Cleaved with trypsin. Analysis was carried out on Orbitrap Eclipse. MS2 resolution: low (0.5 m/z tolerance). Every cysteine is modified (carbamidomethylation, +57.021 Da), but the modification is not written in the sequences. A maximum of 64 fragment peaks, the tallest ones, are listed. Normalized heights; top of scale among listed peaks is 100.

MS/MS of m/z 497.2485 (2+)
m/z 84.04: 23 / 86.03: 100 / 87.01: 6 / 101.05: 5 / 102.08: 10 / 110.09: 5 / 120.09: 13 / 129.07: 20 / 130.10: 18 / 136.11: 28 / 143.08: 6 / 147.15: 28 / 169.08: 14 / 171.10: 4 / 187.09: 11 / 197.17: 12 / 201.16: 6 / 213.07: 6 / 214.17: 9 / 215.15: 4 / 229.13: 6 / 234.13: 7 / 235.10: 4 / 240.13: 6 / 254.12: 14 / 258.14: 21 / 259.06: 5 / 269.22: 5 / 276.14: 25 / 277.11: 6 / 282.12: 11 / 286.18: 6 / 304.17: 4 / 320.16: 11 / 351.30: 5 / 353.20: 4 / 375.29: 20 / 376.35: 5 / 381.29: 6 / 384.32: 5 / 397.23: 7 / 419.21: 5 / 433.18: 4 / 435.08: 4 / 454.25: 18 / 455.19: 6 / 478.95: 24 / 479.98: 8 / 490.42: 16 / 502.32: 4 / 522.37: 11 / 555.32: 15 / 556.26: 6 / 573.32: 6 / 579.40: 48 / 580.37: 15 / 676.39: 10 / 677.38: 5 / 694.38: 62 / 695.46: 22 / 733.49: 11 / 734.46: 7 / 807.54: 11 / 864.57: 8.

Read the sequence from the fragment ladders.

The precursor has m/z 497.2485 and charge 2+, which gives a neutral mass of 992.482 Da.

Here is the y series, read from the C-terminus and starting from water plus a proton (19.018):
y1 147.15: +128.13 = K/Q
y2 276.14: +128.99 = E
y3 375.29: +99.15 = V
y4 522.37: +147.08 = F
y5 579.40: +57.03 = G
y6 694.38: +114.98 = D
y7 807.54: +113.16 = L/I
y8 864.57: +57.03 = G
Delta mass, final y ion to intact peptide (MH+): 128.92 = E

The assignment is EGLDGFVEK, and calculation gives its mass as 992.481 Da. The masses do not tell L from I or K from Q, so that choice is not read from the ladders.

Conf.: firm, 99%
Fragment assignments: 147.15 (y1) | 276.14 (y2) | 375.29 (y3) | 522.37 (y4) | 579.40 (y5) | 694.38 (y6) | 807.54 (y7) | 864.57 (y8) | 187.09 (b2) | 129.07 (y1-H2O) | 258.14 (y2-H2O) | 676.39 (y6-H2O) | 169.08 (b2-H2O) | 282.12 (b3-H2O) | 397.23 (b4-H2O) | 454.25 (b5-H2O) | 102.08 (a1) | 86.03 (imm. L/I) | 120.09 (imm. F) | 376.35 (y3 isotope) | 455.19 (b5-H2O isotope) | 580.37 (y5 isotope) | 695.46 (y6 isotope)